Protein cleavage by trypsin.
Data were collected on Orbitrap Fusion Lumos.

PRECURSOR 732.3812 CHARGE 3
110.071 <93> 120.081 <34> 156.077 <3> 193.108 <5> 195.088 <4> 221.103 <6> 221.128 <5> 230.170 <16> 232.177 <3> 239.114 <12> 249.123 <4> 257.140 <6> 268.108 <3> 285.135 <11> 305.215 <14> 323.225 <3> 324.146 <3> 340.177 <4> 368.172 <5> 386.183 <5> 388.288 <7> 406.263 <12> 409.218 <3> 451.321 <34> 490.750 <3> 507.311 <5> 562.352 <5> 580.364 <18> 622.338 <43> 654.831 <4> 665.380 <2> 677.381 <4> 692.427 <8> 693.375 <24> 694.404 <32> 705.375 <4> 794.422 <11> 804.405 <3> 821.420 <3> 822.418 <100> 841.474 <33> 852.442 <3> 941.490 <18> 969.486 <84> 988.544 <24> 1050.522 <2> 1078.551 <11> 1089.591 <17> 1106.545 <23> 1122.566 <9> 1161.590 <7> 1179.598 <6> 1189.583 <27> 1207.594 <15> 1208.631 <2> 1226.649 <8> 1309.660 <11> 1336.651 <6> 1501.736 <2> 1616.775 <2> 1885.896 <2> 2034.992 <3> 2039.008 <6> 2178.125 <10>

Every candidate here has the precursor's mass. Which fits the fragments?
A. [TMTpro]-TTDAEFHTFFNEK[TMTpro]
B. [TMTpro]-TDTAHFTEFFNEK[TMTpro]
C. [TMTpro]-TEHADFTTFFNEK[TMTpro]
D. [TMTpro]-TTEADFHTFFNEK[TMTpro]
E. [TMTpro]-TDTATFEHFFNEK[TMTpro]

The peptide is [TMTpro]-TTDAEFHTFFNEK[TMTpro] (A). Compare the matched b and y ions: 16 for A, 11 for B, 10 for C, 14 for D and 12 for E.

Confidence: 0.99
Marked peaks:
451.321: y1
580.364: y2
694.404: y3
841.474: y4
988.544: y5
1089.591: y6
1226.649: y7
406.263: b1
507.311: b2
622.338: b3
693.375: b4
822.418: b5
969.486: b6
1106.545: b7
1207.594: b8
1501.736: b10
562.352: y2-H2O
677.381: y3-NH3
1208.631: y7-H2O
804.405: b5-H2O
1189.583: b8-H2O
1336.651: b9-H2O
665.380: a4
794.422: a5
941.490: a6
1078.551: a7
1179.598: a8
221.103: int HT-H2O
221.128: int TF-CO
239.114: int HT
249.123: int TF
257.140: int FH-CO
285.135: int FH
368.172: int FHT-H2O
386.183: int FHT
110.071: Imm-H
120.081: Imm-F
305.215: tag ion